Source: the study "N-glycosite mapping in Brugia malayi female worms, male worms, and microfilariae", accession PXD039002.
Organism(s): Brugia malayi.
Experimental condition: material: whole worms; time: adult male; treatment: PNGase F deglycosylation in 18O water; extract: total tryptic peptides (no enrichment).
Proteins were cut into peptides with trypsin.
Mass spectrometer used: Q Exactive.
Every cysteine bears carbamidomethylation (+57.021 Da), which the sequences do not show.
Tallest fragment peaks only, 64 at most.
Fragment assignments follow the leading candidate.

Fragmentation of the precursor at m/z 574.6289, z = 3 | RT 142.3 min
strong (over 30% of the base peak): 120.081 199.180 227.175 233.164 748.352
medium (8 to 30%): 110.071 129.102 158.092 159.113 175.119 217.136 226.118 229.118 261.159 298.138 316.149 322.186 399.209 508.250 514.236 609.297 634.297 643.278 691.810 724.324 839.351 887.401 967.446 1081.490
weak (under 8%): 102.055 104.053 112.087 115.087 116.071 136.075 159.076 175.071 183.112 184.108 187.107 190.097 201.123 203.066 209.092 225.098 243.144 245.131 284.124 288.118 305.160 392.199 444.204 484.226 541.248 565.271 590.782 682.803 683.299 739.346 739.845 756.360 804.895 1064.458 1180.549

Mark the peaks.
175.119 y1 +R, 322.186 y2 +F, 226.118 y3 2+ +E, 508.250 y4 +G, 609.297 y5 +T, 724.324 y6 +D, 839.351 y7 +D, 967.446 y8 +K, 484.226 y8 2+, 1081.490 y9 +N, 541.248 y9 2+, 1180.549 y10 +V, 590.782 y10 2+, 634.297 y11 2+ +S, 691.810 y12 2+ +D, 748.352 y13 2+ +I, 804.895 y14 2+ +I, 227.175 b2 +LI, 158.092 y1-NH3, 305.160 y2-NH3, 1064.458 y9-NH3, 682.803 y12-H2O 2+, 683.299 y12-NH3 2+, 739.346 y13-H2O 2+, 739.845 y13-NH3 2+, 199.180 a2, 159.076 internal-TG, 159.113 internal-SV-CO, 175.071 internal-DS-CO, 187.107 internal-SV, 201.123 internal-ID-CO, 203.066 internal-DS, 229.118 internal-ID, 243.144 internal-NK, 288.118 internal-TGE, 298.138 internal-IDS-H2O, 316.149 internal-IDS, 102.055 immonium E, 112.087 immonium R-NH3, 120.081 immonium F

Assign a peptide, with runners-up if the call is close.
  LIIDSVNKDDTGEFR (confidence 99%)

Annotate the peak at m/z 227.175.
m/z 227.175 is due to b2, that is, the first 2 residues (LI), charge 1+.

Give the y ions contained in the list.
y1, y2, y3, y4, y5, y6, y7, y8, y9, y10, y11, y12, y13 and y14.